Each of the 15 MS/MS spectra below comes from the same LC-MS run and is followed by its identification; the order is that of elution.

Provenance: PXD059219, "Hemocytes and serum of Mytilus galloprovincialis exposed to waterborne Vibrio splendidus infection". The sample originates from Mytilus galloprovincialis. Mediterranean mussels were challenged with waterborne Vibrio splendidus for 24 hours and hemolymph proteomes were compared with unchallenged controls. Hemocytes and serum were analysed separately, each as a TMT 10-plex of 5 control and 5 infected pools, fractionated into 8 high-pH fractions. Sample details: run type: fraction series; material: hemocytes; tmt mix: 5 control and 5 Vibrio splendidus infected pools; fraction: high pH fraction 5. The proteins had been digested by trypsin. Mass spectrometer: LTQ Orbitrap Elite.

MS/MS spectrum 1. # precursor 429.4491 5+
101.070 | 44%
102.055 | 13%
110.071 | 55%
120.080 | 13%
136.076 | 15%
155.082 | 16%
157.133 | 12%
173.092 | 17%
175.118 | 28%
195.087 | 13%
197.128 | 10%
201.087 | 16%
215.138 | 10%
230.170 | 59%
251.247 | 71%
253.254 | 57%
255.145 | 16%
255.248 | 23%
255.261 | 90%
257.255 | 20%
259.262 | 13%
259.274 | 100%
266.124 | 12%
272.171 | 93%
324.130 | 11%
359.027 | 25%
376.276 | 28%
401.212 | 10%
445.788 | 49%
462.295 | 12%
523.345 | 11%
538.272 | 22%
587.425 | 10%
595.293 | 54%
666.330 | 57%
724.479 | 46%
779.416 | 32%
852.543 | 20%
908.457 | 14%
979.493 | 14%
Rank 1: [TMT6plex]-K[TMT6plex]HQALQAELAGHEPR
Chance of being right: 99%
Annotation:
- 272.17: y2
- 230.17: whole tag
- 666.33: y6
- 110.07: immonium H
- 595.29: y5
- 724.48: b2
- 101.07: immonium Q
- 779.42: y7
- 175.12: y1
- 538.27: y4
- 852.54: b3
- 255.15: y2-NH3
- 979.49: y9
- 908.46: y8
- 102.06: immonium E
- 266.12: internal AGH
- 462.30: b4++
- 324.13: internal GHE
- 587.43: b1
- 401.21: y3

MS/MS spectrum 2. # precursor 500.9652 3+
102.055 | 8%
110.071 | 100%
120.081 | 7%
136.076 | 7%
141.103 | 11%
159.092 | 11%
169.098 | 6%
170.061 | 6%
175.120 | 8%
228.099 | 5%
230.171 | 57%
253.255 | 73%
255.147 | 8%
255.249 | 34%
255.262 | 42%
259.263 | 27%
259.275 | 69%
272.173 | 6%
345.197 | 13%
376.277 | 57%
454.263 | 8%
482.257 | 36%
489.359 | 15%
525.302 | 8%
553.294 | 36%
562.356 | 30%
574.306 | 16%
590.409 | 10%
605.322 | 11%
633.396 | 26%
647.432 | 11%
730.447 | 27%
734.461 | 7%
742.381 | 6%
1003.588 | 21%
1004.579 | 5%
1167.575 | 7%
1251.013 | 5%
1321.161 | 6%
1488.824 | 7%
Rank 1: [TMT6plex]-DHALTSGTIK[TMT6plex]
Chance of being right: 99%
Annotation:
- 110.07: immonium H
- 376.28: y1
- 230.17: whole tag
- 482.26: b2
- 553.29: b3
- 489.36: y2
- 345.20: b1
- 647.43: y4
- 590.41: y3
- 525.30: a3
- 454.26: a2
- 734.46: y5

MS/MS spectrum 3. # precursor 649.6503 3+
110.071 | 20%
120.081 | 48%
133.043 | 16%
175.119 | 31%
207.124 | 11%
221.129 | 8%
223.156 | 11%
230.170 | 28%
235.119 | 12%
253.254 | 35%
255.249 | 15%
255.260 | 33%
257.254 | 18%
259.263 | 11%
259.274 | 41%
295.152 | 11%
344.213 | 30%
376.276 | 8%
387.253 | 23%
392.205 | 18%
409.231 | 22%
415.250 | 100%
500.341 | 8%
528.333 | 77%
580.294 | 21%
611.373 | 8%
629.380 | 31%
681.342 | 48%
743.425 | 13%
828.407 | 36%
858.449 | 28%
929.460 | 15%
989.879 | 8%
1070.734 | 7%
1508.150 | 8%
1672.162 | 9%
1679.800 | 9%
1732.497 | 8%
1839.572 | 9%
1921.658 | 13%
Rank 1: [TMT6plex]-NAITNDC[Carbamidomethyl]TFTGNPHR
Chance of being right: 99%
Annotation:
- 415.25: b2
- 528.33: b3
- 120.08: immonium F
- 681.34: y6
- 828.41: y7
- 629.38: b4
- 175.12: y1
- 344.21: b1
- 858.45: b6
- 230.17: whole tag
- 387.25: a2
- 409.23: y3
- 580.29: y5
- 110.07: immonium H
- 392.21: y3-NH3
- 133.04: immonium C(cam)
- 929.46: y8
- 743.43: b5
- 235.12: internal PH
- 295.15: y2-NH3
- 207.12: internal PH-CO
- 500.34: a3
- 611.37: b4-H2O

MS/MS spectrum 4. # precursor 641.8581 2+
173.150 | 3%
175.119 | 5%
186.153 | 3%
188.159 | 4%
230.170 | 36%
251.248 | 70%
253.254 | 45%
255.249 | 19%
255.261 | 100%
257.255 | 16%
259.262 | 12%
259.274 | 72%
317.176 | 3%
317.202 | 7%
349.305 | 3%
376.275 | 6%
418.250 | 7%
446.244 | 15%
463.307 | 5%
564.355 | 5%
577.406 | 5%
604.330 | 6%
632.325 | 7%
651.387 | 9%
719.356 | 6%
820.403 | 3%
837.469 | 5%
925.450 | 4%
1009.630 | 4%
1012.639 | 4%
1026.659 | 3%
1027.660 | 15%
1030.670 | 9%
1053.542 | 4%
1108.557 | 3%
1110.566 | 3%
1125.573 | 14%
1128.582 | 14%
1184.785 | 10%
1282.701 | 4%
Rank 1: [TMT6plex]-SEWSTSK[TMT6plex]
Chance of being right: 90%
Annotation:
- 230.17: whole tag
- 446.24: b2
- 651.39: y4
- 317.20: b1
- 632.33: b3
- 418.25: a2
- 719.36: b4
- 376.28: y1
- 604.33: a3
- 463.31: y2
- 837.47: y5
- 564.36: y3
- 1282.70: precursor
- 820.40: b5

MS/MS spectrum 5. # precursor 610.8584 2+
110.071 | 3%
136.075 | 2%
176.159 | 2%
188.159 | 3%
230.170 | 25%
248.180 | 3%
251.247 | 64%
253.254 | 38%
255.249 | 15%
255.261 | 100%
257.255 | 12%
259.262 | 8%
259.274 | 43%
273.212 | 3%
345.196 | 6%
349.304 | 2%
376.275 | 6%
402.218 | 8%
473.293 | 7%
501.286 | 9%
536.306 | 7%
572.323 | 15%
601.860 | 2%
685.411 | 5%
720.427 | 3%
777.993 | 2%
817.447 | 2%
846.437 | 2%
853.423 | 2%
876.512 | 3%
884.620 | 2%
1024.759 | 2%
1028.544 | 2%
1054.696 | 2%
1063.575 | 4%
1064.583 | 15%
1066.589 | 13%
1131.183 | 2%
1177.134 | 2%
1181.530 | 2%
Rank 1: [TMT6plex]-DGVALC[Carbamidomethyl]K[TMT6plex]
Chance of being right: 99%
Annotation:
- 230.17: whole tag
- 572.32: b4
- 501.29: b3
- 402.22: b2
- 536.31: y2
- 473.29: a3
- 376.28: y1
- 345.20: b1
- 685.41: b5
- 876.51: y6
- 720.43: y4

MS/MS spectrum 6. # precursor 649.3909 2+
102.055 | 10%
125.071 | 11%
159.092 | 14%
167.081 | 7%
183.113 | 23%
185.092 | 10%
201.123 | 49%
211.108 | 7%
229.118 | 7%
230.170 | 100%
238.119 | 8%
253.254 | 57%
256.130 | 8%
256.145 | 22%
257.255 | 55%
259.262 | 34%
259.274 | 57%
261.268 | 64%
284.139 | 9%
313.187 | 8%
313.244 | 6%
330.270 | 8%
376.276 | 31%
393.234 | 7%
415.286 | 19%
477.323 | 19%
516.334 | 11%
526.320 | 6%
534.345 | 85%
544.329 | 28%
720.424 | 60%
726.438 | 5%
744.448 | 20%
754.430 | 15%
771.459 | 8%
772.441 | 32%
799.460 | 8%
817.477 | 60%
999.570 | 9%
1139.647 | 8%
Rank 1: [TMT6plex]-YVESTIK[TMT6plex]
Chance of being right: 85%
Annotation:
- 230.17: whole tag
- 376.28: y1
- 102.06: immonium E
- 393.23: b1

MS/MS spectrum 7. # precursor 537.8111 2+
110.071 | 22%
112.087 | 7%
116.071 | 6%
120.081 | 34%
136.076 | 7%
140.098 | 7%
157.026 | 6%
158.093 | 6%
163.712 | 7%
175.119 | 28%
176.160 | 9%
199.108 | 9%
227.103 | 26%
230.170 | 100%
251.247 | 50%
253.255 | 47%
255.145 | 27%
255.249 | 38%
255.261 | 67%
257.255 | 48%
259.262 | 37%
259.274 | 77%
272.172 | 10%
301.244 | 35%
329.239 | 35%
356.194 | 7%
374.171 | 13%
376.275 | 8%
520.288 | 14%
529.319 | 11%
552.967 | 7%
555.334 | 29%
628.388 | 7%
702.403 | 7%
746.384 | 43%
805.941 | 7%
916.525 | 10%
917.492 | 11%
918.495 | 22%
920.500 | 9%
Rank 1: [TMT6plex]-VPEFTPR
Chance of being right: 95%
Annotation:
- 230.17: whole tag
- 746.38: y6
- 329.24: b1
- 301.24: a1
- 120.08: immonium F
- 555.33: b3
- 175.12: y1
- 255.15: y2-NH3
- 520.29: y4
- 374.17: internal PEF
- 272.17: y2
- 112.09: immonium R-NH3
- 702.40: b4
- 356.19: y3-NH3
- 158.09: y1-NH3

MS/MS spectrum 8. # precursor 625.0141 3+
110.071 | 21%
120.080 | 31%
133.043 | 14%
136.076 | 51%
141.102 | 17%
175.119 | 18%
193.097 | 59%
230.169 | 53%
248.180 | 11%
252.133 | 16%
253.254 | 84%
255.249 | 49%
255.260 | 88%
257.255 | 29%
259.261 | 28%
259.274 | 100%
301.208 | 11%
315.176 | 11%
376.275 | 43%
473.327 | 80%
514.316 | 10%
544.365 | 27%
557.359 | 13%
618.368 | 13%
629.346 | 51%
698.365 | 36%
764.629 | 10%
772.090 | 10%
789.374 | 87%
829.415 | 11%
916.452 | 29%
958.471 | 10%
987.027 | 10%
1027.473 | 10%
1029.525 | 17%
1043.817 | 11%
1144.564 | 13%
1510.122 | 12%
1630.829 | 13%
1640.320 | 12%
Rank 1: [TMT6plex]-AVGGDC[Carbamidomethyl]PATSALAPK[TMT6plex]
Chance of being right: 99%
Annotation:
- 789.37: b6
- 473.33: y2
- 230.17: whole tag
- 629.35: b5
- 376.28: y1
- 544.37: y3
- 133.04: immonium C(cam)
- 301.21: b1
- 514.32: b4

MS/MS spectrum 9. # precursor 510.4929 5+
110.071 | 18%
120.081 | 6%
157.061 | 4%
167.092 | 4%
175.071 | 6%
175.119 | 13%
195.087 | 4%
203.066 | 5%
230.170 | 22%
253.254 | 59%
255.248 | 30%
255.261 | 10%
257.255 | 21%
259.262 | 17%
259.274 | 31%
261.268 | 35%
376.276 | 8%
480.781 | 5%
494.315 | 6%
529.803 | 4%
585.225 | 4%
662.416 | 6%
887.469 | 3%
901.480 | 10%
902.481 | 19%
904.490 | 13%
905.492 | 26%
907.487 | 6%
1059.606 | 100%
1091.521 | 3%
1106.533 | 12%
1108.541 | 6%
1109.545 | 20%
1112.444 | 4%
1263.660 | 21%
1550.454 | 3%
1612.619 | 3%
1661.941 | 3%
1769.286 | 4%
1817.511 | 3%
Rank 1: [TMT6plex]-K[TMT6plex]LEDDIISDTSGHFK[TMT6plex]R
Chance of being right: 90%
Annotation:
- 1059.61: b5
- 230.17: whole tag
- 1263.66: y9
- 110.07: immonium H
- 175.12: y1
- 662.42: y3-NH3
- 120.08: immonium F
- 480.78: y6++

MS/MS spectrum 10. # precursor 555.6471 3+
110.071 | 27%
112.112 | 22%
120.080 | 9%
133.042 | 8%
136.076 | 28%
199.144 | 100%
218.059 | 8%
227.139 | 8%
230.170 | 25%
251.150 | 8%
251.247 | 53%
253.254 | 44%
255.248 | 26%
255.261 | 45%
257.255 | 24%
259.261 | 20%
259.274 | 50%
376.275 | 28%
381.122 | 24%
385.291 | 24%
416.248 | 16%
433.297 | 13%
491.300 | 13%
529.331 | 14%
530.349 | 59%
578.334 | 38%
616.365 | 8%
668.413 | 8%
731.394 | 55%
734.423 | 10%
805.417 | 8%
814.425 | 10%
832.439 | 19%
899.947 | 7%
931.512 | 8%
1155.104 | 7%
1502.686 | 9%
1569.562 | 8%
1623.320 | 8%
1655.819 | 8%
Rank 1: [TMT6plex]-WISDTVGVSDK[TMT6plex]
Chance of being right: 99%
Annotation:
- 731.39: b4
- 578.33: y3
- 376.28: y1
- 230.17: whole tag
- 832.44: b5
- 416.25: b1
- 529.33: b2
- 491.30: y2
- 734.42: y5
- 814.43: b5-H2O
- 616.37: b3
- 931.51: b6

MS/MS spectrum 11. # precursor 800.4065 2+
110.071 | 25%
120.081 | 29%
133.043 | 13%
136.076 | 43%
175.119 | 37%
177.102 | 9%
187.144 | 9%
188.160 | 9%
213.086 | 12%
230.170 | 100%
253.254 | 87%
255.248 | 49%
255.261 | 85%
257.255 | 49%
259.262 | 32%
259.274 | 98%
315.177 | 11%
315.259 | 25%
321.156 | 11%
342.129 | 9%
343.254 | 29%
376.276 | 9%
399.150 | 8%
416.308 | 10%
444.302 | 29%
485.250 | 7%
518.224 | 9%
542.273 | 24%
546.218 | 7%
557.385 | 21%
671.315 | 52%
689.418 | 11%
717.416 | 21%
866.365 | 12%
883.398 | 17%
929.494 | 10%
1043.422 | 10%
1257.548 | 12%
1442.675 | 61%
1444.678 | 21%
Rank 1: [TMT6plex]-LTIC[Carbamidomethyl]PDEGFYR
Chance of being right: 99%
Annotation:
- 230.17: whole tag
- 671.32: y5
- 136.08: immonium Y
- 175.12: y1
- 120.08: immonium F
- 343.25: b1
- 444.30: b2
- 315.26: a1
- 542.27: y4
- 717.42: b4
- 557.39: b3
- 883.40: y7
- 133.04: immonium C(cam)
- 1257.55: y10
- 866.37: y7-NH3
- 689.42: a4
- 321.16: y2-NH3
- 1043.42: y8
- 929.49: b6
- 416.31: a2
- 342.13: internal PDE
- 399.15: internal PDEG
- 546.22: internal PDEGF
- 485.25: y3

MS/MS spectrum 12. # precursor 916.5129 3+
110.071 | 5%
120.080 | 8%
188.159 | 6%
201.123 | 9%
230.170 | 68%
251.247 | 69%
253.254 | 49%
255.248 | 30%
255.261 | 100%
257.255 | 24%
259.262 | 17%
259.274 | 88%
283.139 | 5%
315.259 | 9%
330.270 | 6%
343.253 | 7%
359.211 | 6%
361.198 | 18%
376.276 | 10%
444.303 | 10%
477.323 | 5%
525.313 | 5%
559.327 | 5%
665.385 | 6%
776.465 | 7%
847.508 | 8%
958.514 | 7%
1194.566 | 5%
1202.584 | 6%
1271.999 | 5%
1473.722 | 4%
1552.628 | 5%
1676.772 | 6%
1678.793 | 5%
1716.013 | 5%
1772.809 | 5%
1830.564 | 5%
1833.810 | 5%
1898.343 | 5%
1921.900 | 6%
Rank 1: [TMT6plex]-LTVNWDEDK[TMT6plex]NQVAGIETK[TMT6plex]
Chance of being right: 90%
Annotation:
- 230.17: whole tag
- 444.30: b2
- 376.28: y1
- 315.26: a1
- 847.51: y6
- 776.47: y5
- 343.25: b1
- 958.51: b6
- 1202.58: b8
- 477.32: y2

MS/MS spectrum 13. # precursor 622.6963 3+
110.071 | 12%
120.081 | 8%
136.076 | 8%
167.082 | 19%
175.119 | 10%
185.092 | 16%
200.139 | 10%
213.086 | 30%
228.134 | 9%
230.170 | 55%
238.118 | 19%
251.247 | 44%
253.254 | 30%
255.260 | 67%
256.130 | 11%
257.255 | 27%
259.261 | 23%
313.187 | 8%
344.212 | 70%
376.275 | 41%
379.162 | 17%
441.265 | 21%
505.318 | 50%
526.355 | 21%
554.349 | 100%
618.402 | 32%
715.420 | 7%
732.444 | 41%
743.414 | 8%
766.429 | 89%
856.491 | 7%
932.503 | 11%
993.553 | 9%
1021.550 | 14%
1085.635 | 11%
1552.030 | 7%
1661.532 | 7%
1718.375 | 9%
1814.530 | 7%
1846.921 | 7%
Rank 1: [TMT6plex]-NPLPDPSAINLEK[TMT6plex]
Chance of being right: 99%
Annotation:
- 554.35: b3
- 766.43: b5
- 344.21: b1
- 230.17: whole tag
- 505.32: y2
- 376.28: y1
- 732.44: y4
- 618.40: y3
- 213.09: internal PD
- 441.27: b2
- 526.36: a3
- 238.12: internal PSA-H2O
- 167.08: internal PS-H2O
- 185.09: internal PS
- 1021.55: b8
- 932.50: b7-H2O
- 256.13: internal PSA
- 200.14: internal IN-CO
- 993.55: a8
- 228.13: internal IN
- 715.42: y4-NH3

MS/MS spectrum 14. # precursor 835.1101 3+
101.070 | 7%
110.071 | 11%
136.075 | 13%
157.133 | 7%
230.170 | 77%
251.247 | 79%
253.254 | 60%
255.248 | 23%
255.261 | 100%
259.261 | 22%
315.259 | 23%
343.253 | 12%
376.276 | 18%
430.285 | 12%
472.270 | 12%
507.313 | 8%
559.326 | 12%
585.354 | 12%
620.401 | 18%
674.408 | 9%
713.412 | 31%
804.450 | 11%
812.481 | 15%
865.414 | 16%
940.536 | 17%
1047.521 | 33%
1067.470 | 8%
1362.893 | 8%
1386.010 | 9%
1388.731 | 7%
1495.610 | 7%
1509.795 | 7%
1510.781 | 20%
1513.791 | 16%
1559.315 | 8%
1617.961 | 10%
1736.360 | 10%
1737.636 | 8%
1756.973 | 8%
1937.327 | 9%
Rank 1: [TMT6plex]-QNLQVQLAAIQSDYDNLNAR
Chance of being right: 90%
Annotation:
- 230.17: whole tag
- 713.41: b4
- 940.54: b6
- 865.41: y7
- 812.48: b5
- 136.08: immonium Y
- 472.27: b2
- 585.35: b3
- 1067.47: y9
- 101.07: immonium Q

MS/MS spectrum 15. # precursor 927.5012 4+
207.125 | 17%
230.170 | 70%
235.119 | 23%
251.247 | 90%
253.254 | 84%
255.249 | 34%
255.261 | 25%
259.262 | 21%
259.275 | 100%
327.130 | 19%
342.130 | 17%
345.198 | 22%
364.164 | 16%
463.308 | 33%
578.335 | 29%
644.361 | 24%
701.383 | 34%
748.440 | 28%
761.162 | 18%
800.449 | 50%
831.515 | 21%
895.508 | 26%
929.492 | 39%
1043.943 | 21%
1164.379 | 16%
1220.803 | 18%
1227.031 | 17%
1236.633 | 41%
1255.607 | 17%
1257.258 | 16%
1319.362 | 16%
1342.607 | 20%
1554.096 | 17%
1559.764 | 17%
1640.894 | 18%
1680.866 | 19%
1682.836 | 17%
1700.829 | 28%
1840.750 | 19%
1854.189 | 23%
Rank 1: [TMT6plex]-DIWGVEPNDIK[TMT6plex]LPAPHETPEDFGLDSK[TMT6plex]
Chance of being right: 90%
Annotation:
- 230.17: whole tag
- 800.45: b5
- 1236.63: y9
- 929.49: b6
- 701.38: b4
- 463.31: y2
- 578.34: y3
- 748.44: y5
- 1700.83: y13
- 895.51: y6
- 644.36: b3
- 345.20: b1
- 327.13: internal PND
- 1682.84: y13-H2O
- 1255.61: b9
- 342.13: internal PED
- 364.16: internal PHE